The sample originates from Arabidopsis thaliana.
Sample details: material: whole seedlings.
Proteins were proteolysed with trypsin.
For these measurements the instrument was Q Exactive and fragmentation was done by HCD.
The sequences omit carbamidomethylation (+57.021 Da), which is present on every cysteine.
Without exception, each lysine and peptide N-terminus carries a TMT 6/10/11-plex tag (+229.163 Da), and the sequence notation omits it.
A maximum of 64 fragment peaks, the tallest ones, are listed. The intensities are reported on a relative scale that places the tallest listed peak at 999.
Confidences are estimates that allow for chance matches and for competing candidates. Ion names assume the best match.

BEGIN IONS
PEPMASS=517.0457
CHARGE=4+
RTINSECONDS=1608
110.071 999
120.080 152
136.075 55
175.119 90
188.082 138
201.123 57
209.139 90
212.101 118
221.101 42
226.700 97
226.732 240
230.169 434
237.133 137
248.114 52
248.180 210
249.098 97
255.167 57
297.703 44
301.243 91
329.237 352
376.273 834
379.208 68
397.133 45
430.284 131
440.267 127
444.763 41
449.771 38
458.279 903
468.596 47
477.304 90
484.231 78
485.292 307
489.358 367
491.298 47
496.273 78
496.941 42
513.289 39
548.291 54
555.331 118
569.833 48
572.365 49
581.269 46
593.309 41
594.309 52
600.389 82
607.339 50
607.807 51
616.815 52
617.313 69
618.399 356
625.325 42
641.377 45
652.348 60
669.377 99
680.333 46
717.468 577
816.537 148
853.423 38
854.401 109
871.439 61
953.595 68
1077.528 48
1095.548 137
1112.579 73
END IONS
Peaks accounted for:
376.273: y1 +K
489.358: y2 +I
618.399: y3 +E
717.468: y4 +V
816.537: y5 +V
953.595: y6 +H
477.304: y6++
329.237: b1 +V
458.279: b2 +E
555.331: b3 +P
669.377: b4 +N
871.439: b6 +SD
1112.579: b8 +LQ
625.325: b9++ +H
600.389: y3-H2O
440.267: b2-H2O
652.348: b4-NH3
853.423: b6-H2O
854.401: b6-NH3
1095.548: b8-NH3
616.815: b9-NH3++
301.243: a1
430.284: a2
641.377: a4
209.139: int HV-CO
212.101: int PN
237.133: int HV
379.208: int LQH
110.071: immonium H
230.169: tag ion
617.313: b9-NH3++ M+1
Putative peptide: VEPNSDLQHVVEIK [almost certain, 99%]
Molecular formula: C86[13C]8H155N21[15N]2O28 | Calculated monoisotopic mass: 2064.1621 Da | Precursor error: -4.1 ppm | Explained intensity: 73% | Backbone bonds with an ion: 11 of 13 | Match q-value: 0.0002 | Residues the ladder does not order: S5-D6, L7-Q8